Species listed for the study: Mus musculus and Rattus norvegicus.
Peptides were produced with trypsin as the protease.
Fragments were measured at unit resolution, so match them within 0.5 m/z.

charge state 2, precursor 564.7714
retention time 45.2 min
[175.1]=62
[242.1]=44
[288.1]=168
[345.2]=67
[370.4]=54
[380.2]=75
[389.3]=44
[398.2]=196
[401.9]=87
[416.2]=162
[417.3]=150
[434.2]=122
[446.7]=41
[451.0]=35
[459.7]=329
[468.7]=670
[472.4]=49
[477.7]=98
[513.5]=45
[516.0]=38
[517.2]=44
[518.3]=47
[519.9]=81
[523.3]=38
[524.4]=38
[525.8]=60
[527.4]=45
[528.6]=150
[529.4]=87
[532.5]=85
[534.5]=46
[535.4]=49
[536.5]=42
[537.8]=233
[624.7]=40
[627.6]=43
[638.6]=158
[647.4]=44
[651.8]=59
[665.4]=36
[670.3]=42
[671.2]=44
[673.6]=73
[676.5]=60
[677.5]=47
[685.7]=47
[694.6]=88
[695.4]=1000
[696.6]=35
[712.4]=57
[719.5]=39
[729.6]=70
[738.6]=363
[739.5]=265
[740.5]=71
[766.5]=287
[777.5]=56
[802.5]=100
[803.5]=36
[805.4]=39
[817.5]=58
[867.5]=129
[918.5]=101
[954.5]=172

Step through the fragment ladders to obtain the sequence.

From precursor m/z 564.7714 and charge 2+, the neutral mass comes to 1127.528 Da.

The y series is read from the C-terminus and starts from water plus a proton (19.018):
y2 288.1: +269.1 = a gap that fits L/I + R (order open)
y3 417.3: +129.2 = E
y5 695.4: +278.1 = a gap that fits D + Y, or F + M, or M + M(+15.99) (order open)
y6 766.5: +71.1 = A
y7 867.5: +101.0 = T
Step from the last y ion to MH+: 261.0 = a gap that fits C(+57.02) + T, or F + N, or M(+15.99) + N (order open)

b ions: N-terminus first, starting mass one proton (1.007):
b(n) 434.2: +433.2 = a stretch of undetermined residues
b(n) 712.4: +278.2 = a gap that fits D + Y, or F + M, or M + M(+15.99) (order open)
Remainder from the last b ion to MH+ minus water: 398.1 = a stretch of undetermined residues

So far the sequence reads [261.0]TA[278.2]E[269.1], with masses in place of the unread parts.

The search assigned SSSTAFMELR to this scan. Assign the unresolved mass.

261.0: SSS, 261.096 by calculation
278.2: FM, 278.109 by calculation
269.1: LR, 269.185 by calculation
Its calculated mass is 1127.528 Da, and the precursor gives 1127.528.

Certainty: 99%
Annotated peaks: [(288.1, "y2"), (345.2, "b4-H2O"), (416.2, "b5-H2O"), (417.3, "y3"), (434.2, "b5"), (468.7, "y8-H2O(2+)"), (477.7, "y8(2+)"), (695.4, "y5"), (696.6, "y5 13C"), (712.4, "b7"), (766.5, "y6"), (867.5, "y7"), (954.5, "y8 or b9")]